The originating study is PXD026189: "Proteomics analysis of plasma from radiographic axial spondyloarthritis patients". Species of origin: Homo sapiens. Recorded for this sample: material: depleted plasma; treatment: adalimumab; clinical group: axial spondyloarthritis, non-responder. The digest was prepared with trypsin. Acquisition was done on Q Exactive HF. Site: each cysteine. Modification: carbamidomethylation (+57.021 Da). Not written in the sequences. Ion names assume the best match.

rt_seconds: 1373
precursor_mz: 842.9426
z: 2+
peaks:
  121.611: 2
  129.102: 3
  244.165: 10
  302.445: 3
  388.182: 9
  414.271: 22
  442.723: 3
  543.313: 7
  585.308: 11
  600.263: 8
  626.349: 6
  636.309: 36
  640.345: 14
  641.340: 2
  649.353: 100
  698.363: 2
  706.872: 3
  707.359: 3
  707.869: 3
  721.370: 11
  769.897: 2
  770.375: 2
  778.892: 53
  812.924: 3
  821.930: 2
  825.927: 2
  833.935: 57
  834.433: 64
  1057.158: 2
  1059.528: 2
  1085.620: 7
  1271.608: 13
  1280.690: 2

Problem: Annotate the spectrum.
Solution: 244.165 y2+; 414.271 y4+; 626.349 y6+; 1085.620 y9+; 543.313 y9++; 649.353 y11++; 706.872 y12++; 388.182 b4+; 600.263 b6+; 1059.528 b9+; 1271.608 b11+; 636.309 b11++; 129.102 y1-H2O+; 640.345 y11-H2O++; 833.935 p-H2O++; 834.433 p-NH3++

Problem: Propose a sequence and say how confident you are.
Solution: SGKDPDRFRPDGLPK (prob. 0.99)

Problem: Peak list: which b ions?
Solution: b4, b6, b9 and b11.

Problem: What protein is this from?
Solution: Serum amyloid A-4 protein (SAA4, P35542), residues 114 to 128.